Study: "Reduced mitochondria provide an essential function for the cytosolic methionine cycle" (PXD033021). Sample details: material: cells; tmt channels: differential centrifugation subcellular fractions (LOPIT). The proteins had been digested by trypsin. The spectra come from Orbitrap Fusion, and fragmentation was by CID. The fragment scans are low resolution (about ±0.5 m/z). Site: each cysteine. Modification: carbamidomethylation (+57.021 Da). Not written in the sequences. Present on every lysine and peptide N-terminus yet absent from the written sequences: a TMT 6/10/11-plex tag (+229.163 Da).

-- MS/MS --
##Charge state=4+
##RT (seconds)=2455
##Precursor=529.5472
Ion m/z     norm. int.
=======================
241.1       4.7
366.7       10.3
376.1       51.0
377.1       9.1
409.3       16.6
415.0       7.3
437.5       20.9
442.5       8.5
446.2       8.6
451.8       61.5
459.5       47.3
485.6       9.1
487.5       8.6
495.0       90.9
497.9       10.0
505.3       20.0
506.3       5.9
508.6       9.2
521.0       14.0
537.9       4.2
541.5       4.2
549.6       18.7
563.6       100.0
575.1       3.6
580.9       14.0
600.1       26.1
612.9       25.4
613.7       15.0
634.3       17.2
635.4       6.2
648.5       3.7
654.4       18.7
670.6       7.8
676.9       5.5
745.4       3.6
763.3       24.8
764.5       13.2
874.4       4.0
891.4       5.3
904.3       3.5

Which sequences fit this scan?
1) SKNEAHVQEEEK | near certain

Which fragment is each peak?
{"y1": 376.1, "y2": 505.3, "y3": 634.3, "y4": 763.3, "y5": 891.4, "y8^2": 600.1, "b4^2": 459.5, "b6^2": 563.6, "b7^2": 612.9, "b8^2": 676.9, "b8^3": 451.8, "b11^3": 580.9, "y4-H2O": 745.4, "y5-NH3": 874.4, "b5^2 or b9^3": 495.0, "y1 isotope": 377.1, "y2 isotope": 506.3, "y3 isotope": 635.4, "y4 isotope": 764.5}

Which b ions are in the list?
b4, b6, b7, b8 and b11.